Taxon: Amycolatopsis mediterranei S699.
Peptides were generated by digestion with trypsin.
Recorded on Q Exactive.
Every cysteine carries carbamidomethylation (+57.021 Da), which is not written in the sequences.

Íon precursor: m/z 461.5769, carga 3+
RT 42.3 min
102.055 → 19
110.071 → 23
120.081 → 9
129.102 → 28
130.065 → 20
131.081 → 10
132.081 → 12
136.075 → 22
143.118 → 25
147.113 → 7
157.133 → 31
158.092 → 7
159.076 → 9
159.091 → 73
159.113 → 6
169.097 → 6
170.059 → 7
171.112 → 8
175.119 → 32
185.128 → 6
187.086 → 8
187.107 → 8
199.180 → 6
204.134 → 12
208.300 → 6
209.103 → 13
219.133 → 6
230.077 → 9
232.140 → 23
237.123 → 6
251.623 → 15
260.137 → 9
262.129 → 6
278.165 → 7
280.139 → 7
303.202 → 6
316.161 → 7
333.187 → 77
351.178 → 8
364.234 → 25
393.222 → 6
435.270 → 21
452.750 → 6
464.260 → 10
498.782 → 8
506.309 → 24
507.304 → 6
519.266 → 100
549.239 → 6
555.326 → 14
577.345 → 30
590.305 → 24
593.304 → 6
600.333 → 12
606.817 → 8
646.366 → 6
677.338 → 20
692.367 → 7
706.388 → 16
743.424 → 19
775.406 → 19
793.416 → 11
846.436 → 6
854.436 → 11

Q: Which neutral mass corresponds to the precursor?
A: M = (m/z − 1.00728) × 3 = 1381.709 Da.

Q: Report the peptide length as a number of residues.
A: Length: 13 residues.

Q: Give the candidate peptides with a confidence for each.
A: IIHAAAESAWTGR
Match confidence: 99%

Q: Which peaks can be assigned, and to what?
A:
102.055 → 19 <immonium E>
110.071 → 23 <immonium H>
120.081 → 9 <unassigned>
129.102 → 28 <unassigned>
130.065 → 20 <unassigned>
131.081 → 10 <int. SA-28>
132.081 → 12 <unassigned>
136.075 → 22 <unassigned>
143.118 → 25 <unassigned>
147.113 → 7 <unassigned>
157.133 → 31 <unassigned>
158.092 → 7 <y1-17>
159.076 → 9 <int. SA>
159.091 → 73 <immonium W>
159.113 → 6 <unassigned>
169.097 → 6 <unassigned>
170.059 → 7 <unassigned>
171.112 → 8 <unassigned>
175.119 → 32 <y1>
185.128 → 6 <unassigned>
187.086 → 8 <unassigned>
187.107 → 8 <unassigned>
199.180 → 6 <a2>
204.134 → 12 <unassigned>
208.300 → 6 <unassigned>
209.103 → 13 <int. HA>
219.133 → 6 <unassigned>
230.077 → 9 <unassigned>
232.140 → 23 <y2>
237.123 → 6 <unassigned>
251.623 → 15 <y4-17^2>
260.137 → 9 <y4^2>
262.129 → 6 <unassigned>
278.165 → 7 <unassigned>
280.139 → 7 <int. HAA>
303.202 → 6 <unassigned>
316.161 → 7 <y3-17>
333.187 → 77 <y3>
351.178 → 8 <int. HAAA>
364.234 → 25 <b3>
393.222 → 6 <int. IHAA>
435.270 → 21 <b4>
452.750 → 6 <unassigned>
464.260 → 10 <unassigned>
498.782 → 8 <unassigned>
506.309 → 24 <b5>
507.304 → 6 <unassigned>
519.266 → 100 <y4>
549.239 → 6 <unassigned>
555.326 → 14 <unassigned>
577.345 → 30 <b6>
590.305 → 24 <y5>
593.304 → 6 <unassigned>
600.333 → 12 <unassigned>
606.817 → 8 <unassigned>
646.366 → 6 <unassigned>
677.338 → 20 <y6>
692.367 → 7 <unassigned>
706.388 → 16 <b7>
743.424 → 19 <unassigned>
775.406 → 19 <b8-18>
793.416 → 11 <b8>
846.436 → 6 <unassigned>
854.436 → 11 <unassigned>

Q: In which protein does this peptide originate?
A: NADH-dependent dihydrogenase (RAM_03135, A0A9R0U614), residues 320 to 332.

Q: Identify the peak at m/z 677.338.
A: m/z 677.338 is due to y6, that is, the last 6 residues (SAWTGR), charge 1+.

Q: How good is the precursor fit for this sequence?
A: Compared with the calculated m/z (461.5774), the error amounts to -1.0 ppm.

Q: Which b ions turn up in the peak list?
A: b3, b4, b5, b6, b7 and b8.